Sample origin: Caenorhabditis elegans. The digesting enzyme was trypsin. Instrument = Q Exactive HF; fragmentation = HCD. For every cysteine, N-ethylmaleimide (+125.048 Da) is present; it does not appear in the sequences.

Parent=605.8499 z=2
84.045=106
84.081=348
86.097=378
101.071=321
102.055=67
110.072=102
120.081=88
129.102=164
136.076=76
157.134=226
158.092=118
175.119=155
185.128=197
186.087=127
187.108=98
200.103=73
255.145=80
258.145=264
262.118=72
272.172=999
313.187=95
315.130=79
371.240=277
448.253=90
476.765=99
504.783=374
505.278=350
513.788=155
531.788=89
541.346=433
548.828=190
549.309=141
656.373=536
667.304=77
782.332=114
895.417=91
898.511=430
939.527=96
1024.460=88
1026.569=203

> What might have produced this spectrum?
1) LAQK[+114.0429]DGLVPR	99%

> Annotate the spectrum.
mz,ion
175.119,y1 +R
272.172,y2 +P
371.240,y3 +V
541.346,y5 +GL
656.373,y6 +D
898.511,y7 +K[+114.0429]
1026.569,y8 +Q
513.788,y8^2
549.309,y9^2 +A
185.128,b2 +LA
313.187,b3 +Q
939.527,b8
158.092,y1-NH3
255.145,y2-NH3
504.783,y8-H2O^2
505.278,y8-NH3^2
157.134,a2
200.103,int AQ
84.045,imm. Q-NH3
86.097,imm. L/I
101.071,imm. Q